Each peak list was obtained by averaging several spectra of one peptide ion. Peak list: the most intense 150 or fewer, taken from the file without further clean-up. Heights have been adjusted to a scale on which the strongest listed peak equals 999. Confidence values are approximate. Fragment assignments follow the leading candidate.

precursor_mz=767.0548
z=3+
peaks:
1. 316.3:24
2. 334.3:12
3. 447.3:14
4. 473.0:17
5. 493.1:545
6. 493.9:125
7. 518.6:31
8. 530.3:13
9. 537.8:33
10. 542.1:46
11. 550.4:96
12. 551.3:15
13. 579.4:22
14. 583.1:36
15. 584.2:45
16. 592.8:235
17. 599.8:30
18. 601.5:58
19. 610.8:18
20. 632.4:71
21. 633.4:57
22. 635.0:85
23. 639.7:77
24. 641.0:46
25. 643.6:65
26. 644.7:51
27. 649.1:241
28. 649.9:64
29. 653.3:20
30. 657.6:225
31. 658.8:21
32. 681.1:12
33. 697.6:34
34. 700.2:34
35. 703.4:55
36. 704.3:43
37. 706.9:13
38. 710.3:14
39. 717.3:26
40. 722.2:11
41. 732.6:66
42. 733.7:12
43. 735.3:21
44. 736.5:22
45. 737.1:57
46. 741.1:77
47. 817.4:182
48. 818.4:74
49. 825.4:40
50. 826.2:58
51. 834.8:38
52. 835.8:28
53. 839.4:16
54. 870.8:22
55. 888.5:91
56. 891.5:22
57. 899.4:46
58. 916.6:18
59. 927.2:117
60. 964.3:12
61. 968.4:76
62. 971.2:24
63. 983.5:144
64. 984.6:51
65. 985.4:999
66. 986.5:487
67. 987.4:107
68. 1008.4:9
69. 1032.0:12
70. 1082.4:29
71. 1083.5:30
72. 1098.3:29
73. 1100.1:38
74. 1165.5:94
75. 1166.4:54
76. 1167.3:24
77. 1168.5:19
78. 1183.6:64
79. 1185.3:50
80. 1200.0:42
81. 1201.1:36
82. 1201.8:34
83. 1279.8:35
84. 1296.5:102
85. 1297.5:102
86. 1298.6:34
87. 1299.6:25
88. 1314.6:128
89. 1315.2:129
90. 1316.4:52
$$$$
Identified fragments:
m/z 985.4: y11
m/z 493.1: y11²⁺
m/z 986.5: y11 M+1
m/z 649.1: b12-H2O²⁺
m/z 657.6: b12²⁺
m/z 817.4: y9
m/z 983.5: y20²⁺ or b9-H2O
m/z 1314.6: b12
m/z 927.2: y19²⁺ or b18²⁺
m/z 1296.5: b12-H2O
m/z 888.5: y10
m/z 818.4: y9 M+1
m/z 632.4: y7
m/z 703.4: y8
m/z 1083.5: b10-NH3
m/z 717.3: b7
m/z 891.5: b17²⁺
Rank 1: EGM(+15.99)IGNVHFVTIPANANASAAAK
Estimated confidence: secure
PTMs: oxidation on M3
Calculated monoisotopic mass: 2298.1427 Da
Matched intensity: 52%
Bond coverage: 7 of 22
Protein match: Protein YnjB (ynjB, P76223)
Residues: 292-314

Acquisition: The origin of the sample is Escherichia coli. The fragmentation method was CID. Fragments were measured at unit resolution, so match them within 0.5 m/z.